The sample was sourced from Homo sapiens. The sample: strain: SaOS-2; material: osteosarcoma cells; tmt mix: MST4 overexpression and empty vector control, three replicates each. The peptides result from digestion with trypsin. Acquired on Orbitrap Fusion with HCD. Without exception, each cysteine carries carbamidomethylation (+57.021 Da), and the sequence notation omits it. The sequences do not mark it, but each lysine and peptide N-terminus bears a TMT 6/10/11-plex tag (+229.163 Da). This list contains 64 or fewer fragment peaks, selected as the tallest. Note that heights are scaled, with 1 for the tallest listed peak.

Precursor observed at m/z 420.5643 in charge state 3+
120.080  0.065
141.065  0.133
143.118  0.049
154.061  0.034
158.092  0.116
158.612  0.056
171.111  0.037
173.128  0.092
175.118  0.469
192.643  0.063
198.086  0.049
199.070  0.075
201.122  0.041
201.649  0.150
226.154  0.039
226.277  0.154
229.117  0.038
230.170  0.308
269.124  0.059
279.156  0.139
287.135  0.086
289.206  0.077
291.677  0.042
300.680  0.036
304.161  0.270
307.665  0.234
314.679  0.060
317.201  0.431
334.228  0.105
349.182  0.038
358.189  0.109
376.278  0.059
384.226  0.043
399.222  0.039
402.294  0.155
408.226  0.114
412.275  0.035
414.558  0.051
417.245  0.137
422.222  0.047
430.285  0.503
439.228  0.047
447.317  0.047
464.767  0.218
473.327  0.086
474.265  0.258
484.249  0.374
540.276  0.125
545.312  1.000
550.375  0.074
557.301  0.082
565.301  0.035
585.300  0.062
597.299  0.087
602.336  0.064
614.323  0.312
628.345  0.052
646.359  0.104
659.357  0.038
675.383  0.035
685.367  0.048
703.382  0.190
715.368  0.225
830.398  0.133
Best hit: DVTSPINER
Estimated confidence: leaning
Neutral mass: 1258.671 Da
Matched peaks: 545.312 b3 | 175.118 y1 | 317.201 a1 | 230.170 whole tag | 304.161 y2 | 715.368 y6 | 158.092 y1-NH3 | 358.189 y6^2 | 287.135 y2-NH3 | 628.345 y5 | 414.558 precursor-H2O^3 | 399.222 int. TSPI | 349.182 y6-H2O^2